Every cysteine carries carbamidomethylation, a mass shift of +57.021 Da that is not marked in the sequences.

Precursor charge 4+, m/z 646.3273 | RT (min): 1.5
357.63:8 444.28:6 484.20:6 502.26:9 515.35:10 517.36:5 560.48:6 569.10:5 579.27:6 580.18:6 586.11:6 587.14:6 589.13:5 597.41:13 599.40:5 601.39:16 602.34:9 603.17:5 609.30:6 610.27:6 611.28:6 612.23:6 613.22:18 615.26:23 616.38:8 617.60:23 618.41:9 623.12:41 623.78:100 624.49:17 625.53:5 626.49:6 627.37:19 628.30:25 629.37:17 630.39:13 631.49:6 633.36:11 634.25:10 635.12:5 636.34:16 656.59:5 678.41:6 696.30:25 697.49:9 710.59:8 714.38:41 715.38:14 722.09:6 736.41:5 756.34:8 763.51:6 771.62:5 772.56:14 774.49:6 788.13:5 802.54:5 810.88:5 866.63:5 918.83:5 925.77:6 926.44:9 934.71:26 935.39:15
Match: no confident match
Observed mass: 2581.280 Da

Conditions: Digestion protease: trypsin. Acquired on LTQ Orbitrap Velos. Expect fragment mass errors of up to 0.5 m/z.